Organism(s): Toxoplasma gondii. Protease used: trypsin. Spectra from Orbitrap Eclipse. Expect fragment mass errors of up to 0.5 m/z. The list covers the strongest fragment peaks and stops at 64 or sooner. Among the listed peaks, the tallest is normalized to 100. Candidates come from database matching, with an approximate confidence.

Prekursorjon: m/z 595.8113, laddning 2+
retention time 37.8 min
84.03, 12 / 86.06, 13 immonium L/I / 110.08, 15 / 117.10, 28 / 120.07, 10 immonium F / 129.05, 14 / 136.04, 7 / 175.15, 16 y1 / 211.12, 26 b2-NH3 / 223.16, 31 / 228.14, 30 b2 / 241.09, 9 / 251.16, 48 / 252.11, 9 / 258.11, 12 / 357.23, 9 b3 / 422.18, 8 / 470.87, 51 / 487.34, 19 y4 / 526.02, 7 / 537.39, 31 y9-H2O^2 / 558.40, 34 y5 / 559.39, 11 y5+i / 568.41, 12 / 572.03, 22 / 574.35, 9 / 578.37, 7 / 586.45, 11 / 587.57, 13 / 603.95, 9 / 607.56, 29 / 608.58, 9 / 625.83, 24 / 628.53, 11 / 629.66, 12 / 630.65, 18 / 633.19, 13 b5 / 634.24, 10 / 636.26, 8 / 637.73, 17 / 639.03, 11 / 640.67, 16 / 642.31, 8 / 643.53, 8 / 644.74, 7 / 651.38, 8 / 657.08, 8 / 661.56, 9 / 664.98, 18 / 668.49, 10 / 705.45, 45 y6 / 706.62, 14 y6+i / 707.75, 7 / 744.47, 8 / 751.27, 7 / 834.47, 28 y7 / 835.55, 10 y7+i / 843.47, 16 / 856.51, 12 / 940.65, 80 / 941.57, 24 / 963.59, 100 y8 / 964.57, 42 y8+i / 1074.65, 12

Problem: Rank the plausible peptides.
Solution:
* VQEEFAAQIR (prob. 0.99)

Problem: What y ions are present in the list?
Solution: y1, y4, y5, y6, y7 and y8.